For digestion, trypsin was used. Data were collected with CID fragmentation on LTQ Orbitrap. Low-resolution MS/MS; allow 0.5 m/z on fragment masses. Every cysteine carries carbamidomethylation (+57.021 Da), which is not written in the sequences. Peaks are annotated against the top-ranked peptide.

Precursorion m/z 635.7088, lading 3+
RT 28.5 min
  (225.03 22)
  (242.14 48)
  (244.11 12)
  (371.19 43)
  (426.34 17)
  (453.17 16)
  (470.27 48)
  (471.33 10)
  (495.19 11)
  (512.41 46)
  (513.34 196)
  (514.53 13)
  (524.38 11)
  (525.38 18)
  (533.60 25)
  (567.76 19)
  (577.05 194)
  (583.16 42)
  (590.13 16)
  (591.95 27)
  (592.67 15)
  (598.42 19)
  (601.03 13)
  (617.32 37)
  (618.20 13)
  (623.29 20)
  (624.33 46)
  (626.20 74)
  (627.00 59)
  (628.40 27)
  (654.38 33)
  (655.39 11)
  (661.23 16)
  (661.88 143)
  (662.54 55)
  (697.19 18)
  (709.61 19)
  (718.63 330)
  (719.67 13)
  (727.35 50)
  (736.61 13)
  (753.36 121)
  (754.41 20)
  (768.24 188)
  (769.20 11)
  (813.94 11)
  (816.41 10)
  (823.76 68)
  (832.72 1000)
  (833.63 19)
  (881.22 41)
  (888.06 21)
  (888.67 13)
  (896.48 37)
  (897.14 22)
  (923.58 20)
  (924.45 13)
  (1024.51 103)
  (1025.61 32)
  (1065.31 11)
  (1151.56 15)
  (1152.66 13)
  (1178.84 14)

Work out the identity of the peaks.
513.34 y5; 628.40 y6 +D; 727.35 y7 +V; 1024.51 y10 +PSI; 577.05 y11++ +K; 661.88 y13++ +AV; 718.63 y14++ +L; 768.24 y15++ +V; 832.72 y16++ +E; 896.48 y17++ +Q; 242.14 b2 +IQ; 371.19 b3 +E; 470.27 b4 +V; 654.38 b6 +LA; 753.36 b7 +V; 617.32 y12-H2O++; 225.03 b2-NH3; 471.33 b4 iso1; 514.53 y5 iso1; 655.39 b6 iso1; 754.41 b7 iso1; 1025.61 y10 iso1

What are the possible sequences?
IQEVLAVKPSIVDPATPK, 0.99